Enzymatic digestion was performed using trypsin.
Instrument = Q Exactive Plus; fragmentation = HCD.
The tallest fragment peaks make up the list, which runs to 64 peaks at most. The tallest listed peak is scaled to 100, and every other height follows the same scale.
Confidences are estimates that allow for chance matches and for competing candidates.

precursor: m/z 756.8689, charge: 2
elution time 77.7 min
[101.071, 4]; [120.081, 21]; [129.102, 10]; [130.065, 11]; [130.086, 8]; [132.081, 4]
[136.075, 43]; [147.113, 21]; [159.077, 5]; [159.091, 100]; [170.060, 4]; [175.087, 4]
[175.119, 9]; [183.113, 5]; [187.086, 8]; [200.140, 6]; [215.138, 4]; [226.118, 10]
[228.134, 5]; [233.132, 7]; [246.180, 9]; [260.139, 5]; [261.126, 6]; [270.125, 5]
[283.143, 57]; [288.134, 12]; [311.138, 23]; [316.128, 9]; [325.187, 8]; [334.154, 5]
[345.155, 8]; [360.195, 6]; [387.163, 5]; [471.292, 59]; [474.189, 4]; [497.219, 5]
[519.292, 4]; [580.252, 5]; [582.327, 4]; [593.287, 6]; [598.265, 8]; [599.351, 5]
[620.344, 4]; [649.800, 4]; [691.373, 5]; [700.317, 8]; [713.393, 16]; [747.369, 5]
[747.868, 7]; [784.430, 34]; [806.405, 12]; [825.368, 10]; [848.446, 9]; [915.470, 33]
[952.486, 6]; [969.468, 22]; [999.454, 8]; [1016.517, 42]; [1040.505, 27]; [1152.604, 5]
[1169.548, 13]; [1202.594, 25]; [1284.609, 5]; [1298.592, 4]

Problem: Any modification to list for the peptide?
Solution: No, none.

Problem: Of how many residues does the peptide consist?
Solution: Peptide length = 12 residues.

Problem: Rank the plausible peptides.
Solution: YFWTMANQPQVK (very high)

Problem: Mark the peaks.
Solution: imm W at 159.091; y4 at 471.292; a2 at 283.143; imm Y at 136.075; y9 at 1016.517; y7 at 784.430; y8 at 915.470; y10 at 1202.594; b2 at 311.138; imm F at 120.081; y1 at 147.113; y6 at 713.393; int WT at 288.134; int QP at 226.118; y1-H2O at 129.102; y2 at 246.180; b4 at 598.265; y1-NH3 at 130.086; int PQV at 325.187; precursor-H2O++ at 747.868; int QV-CO at 200.140; y10-NH3++ at 593.287; int QV at 228.134; b3 at 497.219; int FW at 334.154; y5 at 599.351; int WT-H2O at 270.125; int WT-CO at 260.139; b4-H2O at 580.252; y5-NH3 at 582.327; imm Q at 101.071
Looks chimeric with: SAWEAYDATC[Carbamidomethyl]LVK/2 at m/z 757.35, with b2 at 159.077; b3 at 345.155; y4 at 519.292; y5 at 620.344; y7 at 806.405; y8 at 969.468; y9 at 1040.505; y10 at 1169.548